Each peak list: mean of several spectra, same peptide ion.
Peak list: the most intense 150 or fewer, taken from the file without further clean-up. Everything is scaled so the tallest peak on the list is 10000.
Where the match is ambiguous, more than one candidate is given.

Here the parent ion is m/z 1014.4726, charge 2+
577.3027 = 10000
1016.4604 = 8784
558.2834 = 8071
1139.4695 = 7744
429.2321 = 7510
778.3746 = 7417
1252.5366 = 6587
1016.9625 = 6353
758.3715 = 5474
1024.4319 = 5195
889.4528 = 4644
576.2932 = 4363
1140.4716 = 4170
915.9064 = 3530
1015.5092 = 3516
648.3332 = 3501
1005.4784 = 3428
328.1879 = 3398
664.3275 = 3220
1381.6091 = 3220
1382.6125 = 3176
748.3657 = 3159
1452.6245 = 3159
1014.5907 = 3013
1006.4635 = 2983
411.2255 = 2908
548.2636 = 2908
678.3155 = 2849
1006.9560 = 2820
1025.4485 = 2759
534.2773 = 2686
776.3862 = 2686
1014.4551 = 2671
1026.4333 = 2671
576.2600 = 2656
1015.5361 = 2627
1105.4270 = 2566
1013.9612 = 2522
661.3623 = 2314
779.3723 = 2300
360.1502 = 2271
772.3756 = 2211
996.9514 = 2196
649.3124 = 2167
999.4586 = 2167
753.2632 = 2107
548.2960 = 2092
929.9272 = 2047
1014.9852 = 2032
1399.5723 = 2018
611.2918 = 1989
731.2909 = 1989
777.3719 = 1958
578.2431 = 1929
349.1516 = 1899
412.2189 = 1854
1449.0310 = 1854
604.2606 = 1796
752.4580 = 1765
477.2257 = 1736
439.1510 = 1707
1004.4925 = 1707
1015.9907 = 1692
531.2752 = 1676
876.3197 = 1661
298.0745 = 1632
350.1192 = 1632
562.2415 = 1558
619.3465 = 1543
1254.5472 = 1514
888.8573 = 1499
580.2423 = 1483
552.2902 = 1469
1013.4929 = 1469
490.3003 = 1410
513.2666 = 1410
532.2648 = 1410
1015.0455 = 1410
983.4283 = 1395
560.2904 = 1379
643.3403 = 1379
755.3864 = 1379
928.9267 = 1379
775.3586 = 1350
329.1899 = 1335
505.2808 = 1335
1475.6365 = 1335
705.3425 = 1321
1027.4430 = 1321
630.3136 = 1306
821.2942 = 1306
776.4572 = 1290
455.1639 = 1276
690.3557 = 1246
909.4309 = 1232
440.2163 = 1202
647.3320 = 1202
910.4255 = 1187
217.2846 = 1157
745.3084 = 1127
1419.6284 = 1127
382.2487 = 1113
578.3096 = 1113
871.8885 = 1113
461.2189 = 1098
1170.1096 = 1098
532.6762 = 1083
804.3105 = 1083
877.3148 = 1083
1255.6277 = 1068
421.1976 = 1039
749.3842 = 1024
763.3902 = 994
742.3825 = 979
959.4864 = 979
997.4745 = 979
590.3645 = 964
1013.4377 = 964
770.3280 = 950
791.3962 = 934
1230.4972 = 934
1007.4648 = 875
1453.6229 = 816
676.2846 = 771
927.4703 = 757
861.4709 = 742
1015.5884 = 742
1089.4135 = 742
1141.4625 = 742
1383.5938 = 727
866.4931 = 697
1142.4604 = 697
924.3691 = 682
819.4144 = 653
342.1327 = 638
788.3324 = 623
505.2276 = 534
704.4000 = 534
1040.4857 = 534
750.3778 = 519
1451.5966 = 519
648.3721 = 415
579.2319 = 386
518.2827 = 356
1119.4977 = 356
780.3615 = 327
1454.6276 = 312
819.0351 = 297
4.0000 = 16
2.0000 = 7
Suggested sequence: VVETFAELDDMNSPSFAR
Chance of being right: 99%
Intensity explained: 43%
Order taken from the database: V1-E3, P14-R18
Peak identities: 328.19 (b3) | 329.19 (b3 isotope) | 411.23 (b4-H2O) | 429.23 (b4) | 477.23 (int(VETF)) | 548.30 (a5) | 558.28 (b5-H2O) | 560.29 (y5-NH3) | 576.29 (b5) | 577.30 (y5) | 578.31 (y5 isotope) | 619.35 (a6) | 647.33 (b6) | 664.33 (y6) | 758.37 (b7-H2O) | 776.39 (b7) | 778.37 (y7) | 779.37 (y7 isotope) | 861.47 (a8) | 889.45 (b8) | 909.43 (y8) | 910.43 (y8 isotope) | 1004.49 (b9) | 1005.48 (precursor-H2O++) | 1006.46 (y9-H2O) | 1007.46 (y9-H2O isotope) | 1014.46 (precursor++) | 1024.43 (y9) | 1025.45 (y9 isotope) | 1119.50 (b10) | 1139.47 (y10) | 1140.47 (y10 isotope) | 1141.46 (y10 2nd isotope) | 1142.46 (y10 3rd isotope) | 1252.54 (y11) | 1381.61 (y12) | 1382.61 (y12 isotope) | 1383.59 (y12 2nd isotope) | 1451.60 (b13) | 1452.62 (y13) | 1453.62 (y13 isotope) | 1454.63 (y13 2nd isotope)

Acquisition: Species of origin: Zea mays. Peptide fragmentation: CID.